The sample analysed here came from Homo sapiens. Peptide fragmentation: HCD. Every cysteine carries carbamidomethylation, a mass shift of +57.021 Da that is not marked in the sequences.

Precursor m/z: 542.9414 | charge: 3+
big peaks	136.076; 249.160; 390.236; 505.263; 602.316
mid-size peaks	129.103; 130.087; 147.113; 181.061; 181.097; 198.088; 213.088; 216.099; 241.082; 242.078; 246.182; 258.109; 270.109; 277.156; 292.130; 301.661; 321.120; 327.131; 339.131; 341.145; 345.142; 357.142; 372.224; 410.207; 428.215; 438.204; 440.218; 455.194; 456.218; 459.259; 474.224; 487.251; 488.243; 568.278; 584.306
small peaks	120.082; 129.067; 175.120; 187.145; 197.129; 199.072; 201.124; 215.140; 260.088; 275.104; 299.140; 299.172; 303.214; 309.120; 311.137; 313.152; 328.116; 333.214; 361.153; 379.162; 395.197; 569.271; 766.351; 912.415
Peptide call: LYYQSQELPN(+0.98)GSVK
Certainty: firm
Calculated monoisotopic mass: 1625.7937 Da | Explained intensity: 76% | Precursor neutral mass: 1625.802 Da | Order taken from the database: L1-Y2, S5-E7
Assigned peaks:
129.103  y1-H2O+
130.087  y1-NH3+
136.076  imm(Y)
147.113  y1+
198.088  internal-QS-H2O
213.088  internal-PN(+0.98)
216.099  internal-QS
242.078  internal-N(+0.98)GS-H2O
246.182  y2+
249.160  a2+
258.109  internal-QE
260.088  internal-N(+0.98)GS
270.109  internal-PN(+0.98)G
277.156  b2+
292.130  internal-YQ
301.661  y6++
327.131  internal-SQE-H2O
333.214  y3+
345.142  internal-SQE
357.142  internal-PN(+0.98)GS
361.153  internal-YQS-H2O
372.224  y4-H2O+
379.162  internal-YQS
390.236  y4+
440.218  b3+
455.194  internal-YYQ
487.251  y5-H2O+
505.263  y5+
568.278  b4+
584.306  y6-H2O+
602.316  y6+
912.415  b7+